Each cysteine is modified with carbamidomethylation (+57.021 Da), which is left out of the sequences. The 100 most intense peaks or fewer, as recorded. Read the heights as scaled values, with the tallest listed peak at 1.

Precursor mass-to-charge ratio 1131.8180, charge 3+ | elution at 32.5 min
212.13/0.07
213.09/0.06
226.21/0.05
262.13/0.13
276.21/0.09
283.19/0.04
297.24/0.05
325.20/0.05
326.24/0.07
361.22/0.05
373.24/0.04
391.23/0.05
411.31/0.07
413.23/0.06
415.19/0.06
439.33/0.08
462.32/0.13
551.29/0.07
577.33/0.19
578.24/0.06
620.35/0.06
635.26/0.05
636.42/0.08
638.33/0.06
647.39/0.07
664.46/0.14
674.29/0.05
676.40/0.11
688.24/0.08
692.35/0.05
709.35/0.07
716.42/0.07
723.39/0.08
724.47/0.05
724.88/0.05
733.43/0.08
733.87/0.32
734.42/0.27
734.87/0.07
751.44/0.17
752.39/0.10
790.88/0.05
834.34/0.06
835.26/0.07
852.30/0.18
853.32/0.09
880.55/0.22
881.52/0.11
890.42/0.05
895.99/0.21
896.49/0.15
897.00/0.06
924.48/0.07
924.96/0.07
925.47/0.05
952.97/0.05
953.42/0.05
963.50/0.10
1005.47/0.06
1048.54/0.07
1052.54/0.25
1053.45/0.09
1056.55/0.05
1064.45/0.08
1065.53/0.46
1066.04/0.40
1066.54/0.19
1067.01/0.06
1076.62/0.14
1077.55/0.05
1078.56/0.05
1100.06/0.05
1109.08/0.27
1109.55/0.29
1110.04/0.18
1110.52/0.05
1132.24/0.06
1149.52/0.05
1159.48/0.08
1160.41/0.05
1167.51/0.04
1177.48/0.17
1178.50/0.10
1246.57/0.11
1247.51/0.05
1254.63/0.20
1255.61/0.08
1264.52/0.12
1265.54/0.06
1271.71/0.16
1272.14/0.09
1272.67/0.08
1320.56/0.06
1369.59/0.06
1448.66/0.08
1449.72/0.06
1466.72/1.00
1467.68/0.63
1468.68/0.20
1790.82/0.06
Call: FQDEDGCPDISPQGGPGGLPDSDGDGFVDTVDK
Match confidence: confident
Calculated monoisotopic mass: 3392.4263 Da | Explained intensity: 51% | Backbone bonds with an ion: 22 of 32 | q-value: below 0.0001 | Protein's organism: Nitrosopumilus maritimus | Residues whose order the peaks leave open: F1-Q2, E4-D5, P8-D9, P12-Q13, P16-L19, G24-D25, G26-F27, D32-K33
Annotation: {"262.13": "y2+", "361.22": "y3+", "462.32": "y4+", "577.33": "y5+", "676.40": "y6+", "880.55": "y8+", "1052.54": "y10+", "1167.51": "y11+", "1254.63": "y12+", "1369.59": "y13+", "733.87": "y14++", "1790.82": "y18+", "895.99": "y18++", "924.48": "y19++", "952.97": "y20++", "1065.53": "y22++", "1109.08": "y23++", "1271.71": "y26++", "276.21": "b2+", "391.23": "b3+", "635.26": "b5+", "692.35": "b6+", "852.30": "b7+", "1064.45": "b9+", "1177.48": "b10+", "1264.52": "b11+", "1448.66": "y14-H2O+", "1056.55": "y22-H2O++", "1100.06": "y23-H2O++", "373.24": "b3-H2O+", "674.29": "b6-H2O+", "834.34": "b7-H2O+", "835.26": "b7-NH3+", "1159.48": "b10-H2O+", "1246.57": "b11-H2O+", "1466.72": "y14+ or b29++", "578.24": "y5+ 13C", "853.32": "b7+ 13C", "881.52": "y8+ 13C", "1053.45": "y10+ 13C", "1178.50": "b10+ 13C", "1255.61": "y12+ 13C", "1265.54": "b11+ 13C"}

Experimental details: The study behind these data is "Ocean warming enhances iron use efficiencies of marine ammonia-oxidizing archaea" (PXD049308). The biological source of the sample is Nitrosopumilus maritimus SCM1. The proteins underwent trypsin digestion. Spectra from Orbitrap Fusion. Expect fragment mass errors of up to 0.5 m/z.